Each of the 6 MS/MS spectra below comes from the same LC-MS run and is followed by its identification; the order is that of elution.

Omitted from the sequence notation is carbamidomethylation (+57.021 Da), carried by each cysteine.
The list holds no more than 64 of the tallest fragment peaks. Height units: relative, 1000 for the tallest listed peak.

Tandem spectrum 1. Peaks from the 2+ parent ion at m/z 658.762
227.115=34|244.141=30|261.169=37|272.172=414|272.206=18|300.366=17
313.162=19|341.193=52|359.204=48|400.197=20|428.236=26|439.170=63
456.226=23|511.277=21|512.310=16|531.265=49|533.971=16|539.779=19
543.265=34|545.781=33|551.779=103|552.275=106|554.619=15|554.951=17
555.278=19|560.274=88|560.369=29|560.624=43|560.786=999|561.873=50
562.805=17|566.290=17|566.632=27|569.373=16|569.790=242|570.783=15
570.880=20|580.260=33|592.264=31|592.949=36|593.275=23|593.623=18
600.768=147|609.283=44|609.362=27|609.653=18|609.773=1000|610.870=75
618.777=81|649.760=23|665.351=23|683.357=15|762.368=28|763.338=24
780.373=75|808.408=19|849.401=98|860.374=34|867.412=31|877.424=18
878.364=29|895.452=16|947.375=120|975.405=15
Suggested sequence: SRS[+79.9663]SHKDS[+79.9663]PR 0.90
Assignments:
- y2 +PR, 272.172
- y3 +S[+79.9663], 439.170
- b2 +SR, 244.141
- b6, 763.338
- b7 +D, 878.364
- y3-H3PO4, 341.193
- y4-H3PO4, 456.226
- y7-H3PO4, 808.408
- y8-H3PO4, 975.405
- b2-NH3, 227.115
- b3-H3PO4, 313.162
- b4-H3PO4, 400.197
- b6-H3PO4, 665.351
- b7-H3PO4, 780.373
- b8-H3PO4, 947.375
- precursor-H3PO4++, 609.773
- precursor-H2O++, 649.760

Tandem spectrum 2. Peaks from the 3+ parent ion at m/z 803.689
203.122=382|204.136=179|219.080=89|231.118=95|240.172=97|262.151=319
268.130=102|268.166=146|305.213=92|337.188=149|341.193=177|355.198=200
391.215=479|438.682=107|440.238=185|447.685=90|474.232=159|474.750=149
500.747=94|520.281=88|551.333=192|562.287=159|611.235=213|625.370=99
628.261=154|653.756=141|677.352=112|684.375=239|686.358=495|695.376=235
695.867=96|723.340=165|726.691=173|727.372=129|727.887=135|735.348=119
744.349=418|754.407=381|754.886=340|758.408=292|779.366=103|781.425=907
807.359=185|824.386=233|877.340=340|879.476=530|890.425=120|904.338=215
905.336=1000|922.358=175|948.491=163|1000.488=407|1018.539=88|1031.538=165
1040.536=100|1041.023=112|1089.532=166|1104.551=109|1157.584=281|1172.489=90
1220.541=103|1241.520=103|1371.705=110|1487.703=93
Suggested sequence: QGGRCS[+79.9663]PVPGLSSS[+79.9663]PSGSPLHGK 0.90
Assignments:
- y2 +GK, 204.136
- y3 +H, 341.193
- y5 +PL, 551.333
- y7 +GS, 695.376
- y9 +PS, 879.476
- y9++, 440.238
- y12 +SSS[+79.9663], 1220.541
- y15 +PGL, 1487.703
- y15++, 744.349
- b8, 922.358
- y10-H3PO4, 948.491
- y10-H3PO4++, 474.750
- y15-H2O++, 735.348
- b6-H3PO4, 628.261
- b8-H3PO4, 824.386
- b8-H2O, 904.338
- b8-NH3, 905.336
- b11-NH3, 1172.489
- b17-H2O++, 877.340
- internal PGL, 268.166
- internal PGLS, 355.198

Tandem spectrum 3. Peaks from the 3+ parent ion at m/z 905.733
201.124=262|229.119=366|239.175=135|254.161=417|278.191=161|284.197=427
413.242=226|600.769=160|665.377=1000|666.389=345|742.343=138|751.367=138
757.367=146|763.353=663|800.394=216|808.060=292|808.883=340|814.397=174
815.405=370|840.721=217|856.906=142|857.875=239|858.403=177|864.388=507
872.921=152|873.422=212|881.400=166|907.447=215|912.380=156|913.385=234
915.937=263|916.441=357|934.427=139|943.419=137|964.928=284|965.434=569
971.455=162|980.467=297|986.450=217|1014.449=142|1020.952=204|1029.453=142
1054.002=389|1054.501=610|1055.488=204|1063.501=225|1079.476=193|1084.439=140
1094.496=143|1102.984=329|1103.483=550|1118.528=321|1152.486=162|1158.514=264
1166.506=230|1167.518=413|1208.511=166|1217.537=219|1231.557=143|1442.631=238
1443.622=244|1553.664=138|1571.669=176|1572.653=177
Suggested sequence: ALVEFESNPEETREPGS[+79.9663]PPS[+79.9663]VQR 0.90
Assignments:
- y6, 763.353
- y9 +PGS[+79.9663], 1084.439
- y15++, 913.385
- b3 +ALV, 284.197
- b4 +E, 413.242
- y6-H3PO4, 665.377
- y9-H3PO4, 986.450
- y15-H3PO4++, 864.388
- y17-H3PO4++, 964.928
- y18-H3PO4++, 1029.453
- y19-H3PO4++, 1102.984
- y20-H3PO4++, 1167.518
- internal PEETRE, 742.343
- y17-H3PO4++ M+1, 965.434
- y19-H3PO4++ M+1, 1103.483

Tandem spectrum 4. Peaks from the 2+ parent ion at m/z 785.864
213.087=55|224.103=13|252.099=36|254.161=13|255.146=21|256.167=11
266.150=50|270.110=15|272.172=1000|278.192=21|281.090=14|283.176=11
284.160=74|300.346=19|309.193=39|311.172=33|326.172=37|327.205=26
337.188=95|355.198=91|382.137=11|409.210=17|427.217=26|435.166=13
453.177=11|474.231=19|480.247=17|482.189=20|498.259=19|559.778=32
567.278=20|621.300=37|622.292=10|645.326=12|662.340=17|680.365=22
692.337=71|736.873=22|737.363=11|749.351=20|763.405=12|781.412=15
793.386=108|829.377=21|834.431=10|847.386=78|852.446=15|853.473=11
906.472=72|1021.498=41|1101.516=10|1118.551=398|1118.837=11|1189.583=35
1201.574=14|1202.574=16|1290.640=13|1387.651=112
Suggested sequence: LS[+79.9663]TAPDLTAFSDPR 0.99
Assignments:
- y2 +PR, 272.172
- y4 +SD, 474.231
- y5 +F, 621.300
- y6 +A, 692.337
- y7 +T, 793.386
- y8 +L, 906.472
- y9 +D, 1021.498
- y10 +P, 1118.551
- y10++, 559.778
- y11 +A, 1189.583
- y12 +T, 1290.640
- b2 +LS[+79.9663], 281.090
- b3 +T, 382.137
- b4 +A, 453.177
- y2-H2O, 254.161
- y2-NH3, 255.146
- y10-NH3, 1101.516
- b3-H3PO4, 284.160
- b4-H3PO4, 355.198
- b4-H2O, 435.166
- b6-H3PO4, 567.278
- b7-H3PO4, 680.365
- b8-H3PO4, 781.412
- b9-H3PO4, 852.446
- b12-H3PO4, 1201.574
- precursor-H3PO4++, 736.873
- internal PD, 213.087
- internal PDL, 326.172
- internal PDLT, 427.217
- internal PDLTA, 498.259
- internal PDLTAF, 645.326
- b12-H3PO4 M+1, 1202.574

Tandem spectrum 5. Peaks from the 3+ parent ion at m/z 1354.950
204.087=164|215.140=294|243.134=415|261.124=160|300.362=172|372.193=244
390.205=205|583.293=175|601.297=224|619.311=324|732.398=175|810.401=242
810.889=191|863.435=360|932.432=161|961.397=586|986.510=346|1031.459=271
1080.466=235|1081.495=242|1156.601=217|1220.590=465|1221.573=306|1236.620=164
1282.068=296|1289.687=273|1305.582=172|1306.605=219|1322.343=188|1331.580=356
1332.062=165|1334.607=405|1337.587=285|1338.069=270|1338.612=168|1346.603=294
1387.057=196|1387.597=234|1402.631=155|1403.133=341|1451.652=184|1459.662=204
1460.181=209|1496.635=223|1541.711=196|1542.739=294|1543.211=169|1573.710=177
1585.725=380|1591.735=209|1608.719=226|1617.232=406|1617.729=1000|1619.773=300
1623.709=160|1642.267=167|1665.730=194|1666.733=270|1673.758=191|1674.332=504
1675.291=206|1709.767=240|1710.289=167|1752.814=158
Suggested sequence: ELFASALSNDLLQNCQVS[+79.9663]EEDGRGEPAM[+15.9949]ESSQIVSR 0.90
Assignments:
- y11, 1220.590
- y15, 1619.773
- y15++, 810.401
- y17++ +ED, 932.432
- y19++ +S[+79.9663]E, 1080.466
- b2 +EL, 243.134
- b3 +F, 390.205
- b6 +ASA, 619.311
- b7 +L, 732.398
- y11-CH4SO, 1156.601
- y23-H3PO4++, 1282.068
- y25-H3PO4++, 1402.631
- y28-H3PO4++, 1573.710
- y29-H3PO4++, 1617.232
- y30-H3PO4++, 1673.758
- y32-H3PO4++, 1752.814
- b3-H2O, 372.193
- b6-H2O, 601.297
- b10-NH3, 1031.459
- a2, 215.140
- y25-H3PO4++ M+1, 1403.133
- y29-H3PO4++ M+1, 1617.729

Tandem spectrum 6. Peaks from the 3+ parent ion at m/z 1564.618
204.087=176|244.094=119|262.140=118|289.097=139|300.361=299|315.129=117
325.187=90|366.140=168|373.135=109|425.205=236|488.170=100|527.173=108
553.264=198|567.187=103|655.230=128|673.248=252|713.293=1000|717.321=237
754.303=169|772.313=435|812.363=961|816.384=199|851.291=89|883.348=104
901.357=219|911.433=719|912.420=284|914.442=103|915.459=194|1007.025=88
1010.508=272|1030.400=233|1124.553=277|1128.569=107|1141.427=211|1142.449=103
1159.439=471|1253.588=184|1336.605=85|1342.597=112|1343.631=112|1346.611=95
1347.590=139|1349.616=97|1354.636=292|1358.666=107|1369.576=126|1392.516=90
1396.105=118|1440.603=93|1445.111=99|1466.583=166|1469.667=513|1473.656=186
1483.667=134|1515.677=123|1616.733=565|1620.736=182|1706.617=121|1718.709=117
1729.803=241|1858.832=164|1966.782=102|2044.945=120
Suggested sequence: DGAEDGQVEEEPLNS[+79.9663]EDDVS[+79.9663]DEEGQELFDTENVVVCQYDK 0.99
Assignments:
- y2 +DK, 262.140
- y3 +Y, 425.205
- y4 +Q, 553.264
- y5 +C, 713.293
- y6 +V, 812.363
- y7 +V, 911.433
- y8 +V, 1010.508
- y9 +N, 1124.553
- y10 +E, 1253.588
- y11 +T, 1354.636
- y12 +D, 1469.667
- y13 +F, 1616.733
- y14 +L, 1729.803
- b3 +DGA, 244.094
- b4 +E, 373.135
- b5 +D, 488.170
- b7 +GQ, 673.248
- b8 +V, 772.313
- b9 +E, 901.357
- b10 +E, 1030.400
- b11 +E, 1159.439
- b13 +PL, 1369.576
- b6-H2O, 527.173
- b7-H2O, 655.230
- b8-H2O, 754.303
- b9-H2O, 883.348
- b11-H2O, 1141.427
- b14-NH3, 1466.583
- internal CQ, 289.097
- internal EGQ, 315.129
- internal PLN, 325.187
- internal CQYD, 567.187

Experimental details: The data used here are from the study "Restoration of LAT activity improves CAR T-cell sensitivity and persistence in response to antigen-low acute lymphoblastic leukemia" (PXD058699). The sample under study is from Homo sapiens. Conditions of this sample: strain: Jurkat (CD22BBz CAR clone) co-incubated with NALM6; material: cells; time: 15 min co-incubation; extract: phosphopeptides (TiO2 and Fe-NTA enrichment); fraction: high pH fraction 11. Digestion enzyme: trypsin. Spectra were acquired by HCD fragmentation; the instrument was Q Exactive HF-X.